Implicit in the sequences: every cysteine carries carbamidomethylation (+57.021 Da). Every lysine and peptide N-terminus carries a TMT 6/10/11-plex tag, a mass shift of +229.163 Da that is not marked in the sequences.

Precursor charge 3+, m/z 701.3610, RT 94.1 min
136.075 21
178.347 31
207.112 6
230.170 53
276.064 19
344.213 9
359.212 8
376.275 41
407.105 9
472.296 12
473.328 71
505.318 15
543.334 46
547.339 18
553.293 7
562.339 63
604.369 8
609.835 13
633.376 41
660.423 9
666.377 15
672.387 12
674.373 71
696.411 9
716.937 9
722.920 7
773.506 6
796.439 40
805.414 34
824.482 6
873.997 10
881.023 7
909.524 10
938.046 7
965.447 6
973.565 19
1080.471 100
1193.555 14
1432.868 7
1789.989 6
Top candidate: ELAMMCDIIYAGEK
Match probability: 0.99
Competing matches: none found
Molecular formula: C86[13C]8H154N18[15N]2O27S3; Monoisotopic mass: 2101.0664 Da; Mass error: -2.5 ppm; Matched intensity: 67%; Bonds covered: 13 of 13; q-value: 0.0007; Observed mass: 2101.061 Da; Cleavage: one end was not made by the enzyme
Peak identities: 376.275 -> y1 | 505.318 -> y2 | 562.339 -> y3 | 633.376 -> y4 | 796.439 -> y5 | 909.524 -> y6 | 359.212 -> b1 | 472.296 -> b2 | 543.334 -> b3 | 674.373 -> b4 | 805.414 -> b5 | 965.447 -> b6 | 1080.471 -> b7 | 1193.555 -> b8 | 276.064 -> int. CD | 407.105 -> int. MCD | 136.075 -> Y immonium | 230.170 -> cleaved tag

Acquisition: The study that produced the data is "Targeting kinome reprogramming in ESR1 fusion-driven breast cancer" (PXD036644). Species in the dataset: Homo sapiens and Mus musculus. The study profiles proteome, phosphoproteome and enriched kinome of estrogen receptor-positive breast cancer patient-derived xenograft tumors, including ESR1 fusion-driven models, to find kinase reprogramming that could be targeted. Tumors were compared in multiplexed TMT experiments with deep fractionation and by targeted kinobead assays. The sample: material: patient-derived xenograft tumor; clinical group: ER-positive breast cancer; fraction: 05. Enzyme: trypsin. Spectra were acquired by HCD fragmentation; the instrument was LTQ Orbitrap.